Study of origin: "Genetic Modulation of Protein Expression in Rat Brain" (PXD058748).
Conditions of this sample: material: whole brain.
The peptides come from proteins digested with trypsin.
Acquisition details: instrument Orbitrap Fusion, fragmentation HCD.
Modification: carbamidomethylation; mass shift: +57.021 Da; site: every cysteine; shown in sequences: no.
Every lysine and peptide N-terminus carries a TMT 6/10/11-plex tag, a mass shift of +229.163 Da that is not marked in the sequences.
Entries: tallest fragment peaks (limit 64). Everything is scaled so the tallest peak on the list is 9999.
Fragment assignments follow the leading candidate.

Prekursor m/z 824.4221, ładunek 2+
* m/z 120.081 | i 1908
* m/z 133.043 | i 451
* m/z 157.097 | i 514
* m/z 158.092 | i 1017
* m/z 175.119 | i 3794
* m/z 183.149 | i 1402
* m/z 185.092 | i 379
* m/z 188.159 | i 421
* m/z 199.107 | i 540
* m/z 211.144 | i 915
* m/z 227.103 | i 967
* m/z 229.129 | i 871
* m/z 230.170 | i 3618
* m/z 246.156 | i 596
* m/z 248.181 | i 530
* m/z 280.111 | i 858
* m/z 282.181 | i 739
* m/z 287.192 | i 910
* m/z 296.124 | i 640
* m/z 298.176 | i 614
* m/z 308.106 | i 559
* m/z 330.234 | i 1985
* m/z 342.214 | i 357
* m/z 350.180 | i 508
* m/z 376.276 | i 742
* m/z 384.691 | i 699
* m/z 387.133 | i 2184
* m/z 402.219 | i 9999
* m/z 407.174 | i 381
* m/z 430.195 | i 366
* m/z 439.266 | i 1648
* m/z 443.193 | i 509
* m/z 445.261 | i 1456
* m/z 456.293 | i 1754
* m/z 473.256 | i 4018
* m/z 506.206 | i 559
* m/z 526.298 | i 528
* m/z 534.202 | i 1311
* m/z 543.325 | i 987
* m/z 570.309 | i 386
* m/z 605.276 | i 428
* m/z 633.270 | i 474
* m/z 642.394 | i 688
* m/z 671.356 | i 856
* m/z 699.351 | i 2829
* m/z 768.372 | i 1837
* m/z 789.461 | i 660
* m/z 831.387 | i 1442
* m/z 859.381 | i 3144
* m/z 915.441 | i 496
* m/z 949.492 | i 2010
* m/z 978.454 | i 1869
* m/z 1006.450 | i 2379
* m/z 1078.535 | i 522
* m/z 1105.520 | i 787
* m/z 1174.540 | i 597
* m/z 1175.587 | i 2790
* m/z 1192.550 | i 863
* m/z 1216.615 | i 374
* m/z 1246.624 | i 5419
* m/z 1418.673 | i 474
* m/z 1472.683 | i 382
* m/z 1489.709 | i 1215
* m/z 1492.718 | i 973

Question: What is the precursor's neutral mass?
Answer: 1646.830 Da, obtained as 2 × (m/z − 1.00728).

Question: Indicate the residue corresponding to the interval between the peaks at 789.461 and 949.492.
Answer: Between the peaks lies a gap of 160.031, matching cysteine (C) with carbamidomethylation, for which the residue mass is 160.031.

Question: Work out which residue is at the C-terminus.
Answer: Arginine, i.e. R.

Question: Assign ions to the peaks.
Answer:
imm(F)	120.081
imm(C(cam))	133.043
SP-28 internal	157.097
y1-17	158.092
y1	175.119
PL-28 internal	183.149
SP internal	185.092
PE-28 internal	199.107
PL internal	211.144
PE internal	227.103
y2-17	229.129
whole tag	230.170
y2	246.156
CF-28 internal	280.111
PLA internal	282.181
b1	287.192
SPL internal	298.176
CF internal	308.106
y3-17	342.214
PEC internal	387.133
b2	402.219
CFV internal	407.174
y4-17	439.266
a3	445.261
y4	456.293
b3	473.256
y5-17	526.298
PECF internal	534.202
y5	543.325
b4	570.309
PECFV internal	633.270
y6	642.394
a5	671.356
b5	699.351
y7	789.461
a6	831.387
b6	859.381
y8	949.492
a7	978.454
b7	1006.450
y9	1078.535
b8	1105.520
b9-18	1174.540
y10	1175.587
b9	1192.550
y11	1246.624

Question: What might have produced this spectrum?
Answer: GDAPECFVSPLAR
Match confidence: 0.99

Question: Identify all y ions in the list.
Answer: y1, y2, y4, y5, y6, y7, y8, y9, y10 and y11.